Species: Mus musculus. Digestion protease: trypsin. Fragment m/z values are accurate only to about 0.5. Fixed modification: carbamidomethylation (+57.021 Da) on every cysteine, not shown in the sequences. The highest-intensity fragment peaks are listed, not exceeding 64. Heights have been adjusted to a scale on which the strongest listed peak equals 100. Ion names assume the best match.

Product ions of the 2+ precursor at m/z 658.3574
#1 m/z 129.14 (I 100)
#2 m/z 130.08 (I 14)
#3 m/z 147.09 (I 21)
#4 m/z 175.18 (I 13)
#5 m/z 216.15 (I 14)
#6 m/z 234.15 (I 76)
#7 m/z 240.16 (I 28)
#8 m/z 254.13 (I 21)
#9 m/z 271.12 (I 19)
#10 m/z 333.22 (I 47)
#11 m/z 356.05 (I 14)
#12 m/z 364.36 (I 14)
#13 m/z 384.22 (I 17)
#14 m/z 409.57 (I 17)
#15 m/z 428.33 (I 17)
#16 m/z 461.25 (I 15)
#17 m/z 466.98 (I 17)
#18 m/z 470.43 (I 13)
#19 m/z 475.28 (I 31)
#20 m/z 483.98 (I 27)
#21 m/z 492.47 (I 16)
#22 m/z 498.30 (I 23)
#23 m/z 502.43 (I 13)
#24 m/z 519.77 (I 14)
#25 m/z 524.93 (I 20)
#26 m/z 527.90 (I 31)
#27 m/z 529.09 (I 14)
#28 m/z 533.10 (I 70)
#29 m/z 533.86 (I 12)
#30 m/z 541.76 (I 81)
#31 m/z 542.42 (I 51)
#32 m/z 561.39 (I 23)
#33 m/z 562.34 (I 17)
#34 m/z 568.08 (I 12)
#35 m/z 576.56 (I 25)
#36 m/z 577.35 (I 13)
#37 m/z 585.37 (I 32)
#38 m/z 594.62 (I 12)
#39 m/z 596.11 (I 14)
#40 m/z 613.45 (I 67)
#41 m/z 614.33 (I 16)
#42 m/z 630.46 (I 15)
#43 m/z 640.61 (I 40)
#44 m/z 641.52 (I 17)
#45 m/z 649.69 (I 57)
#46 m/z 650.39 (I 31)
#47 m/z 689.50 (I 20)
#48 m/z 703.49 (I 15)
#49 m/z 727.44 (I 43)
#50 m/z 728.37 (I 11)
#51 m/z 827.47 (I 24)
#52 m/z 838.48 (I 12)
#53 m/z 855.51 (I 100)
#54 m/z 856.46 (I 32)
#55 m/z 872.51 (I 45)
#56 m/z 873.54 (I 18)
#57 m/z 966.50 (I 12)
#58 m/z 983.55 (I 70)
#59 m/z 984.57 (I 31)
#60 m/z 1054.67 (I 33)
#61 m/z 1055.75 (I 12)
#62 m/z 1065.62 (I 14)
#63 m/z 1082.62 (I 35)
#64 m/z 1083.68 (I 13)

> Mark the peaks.
y1 +K (147.09) | y2 +S (234.15) | y3 +V (333.22) | y4 +K (461.25) | y6 +NQ (703.49) | y8++ +ND (466.98) | b2 +NR (271.12) | b3 +I (384.22) | b4 +N (498.30) | b5 +D (613.45) | b6 +N (727.44) | b6++ (364.36) | b7 +Q (855.51) | b8 +K (983.55) | b8++ (492.47) | b9 +V (1082.62) | y1-H2O (129.14) | y2-H2O (216.15) | b2-NH3 (254.13) | b7-NH3 (838.48) | b8-NH3 (966.50) | b9-NH3 (1065.62) | a7 (827.47) | b10++ or a5 (585.37) | p-H2O++ (649.69) | b5 M+1 (614.33) | b6 M+1 (728.37) | b7 M+1 (856.46) | b8 M+1 (984.57) | b9 M+1 (1083.68)

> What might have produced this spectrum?
NRINDNQKVSK, 99%

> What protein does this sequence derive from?
Troponin T, cardiac muscle (Tnnt2, P50752), residues 279 to 289.

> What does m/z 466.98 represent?
m/z 466.98 is assigned as y8++, that is, the last 8 residues (NDNQKVSK), charge 2+.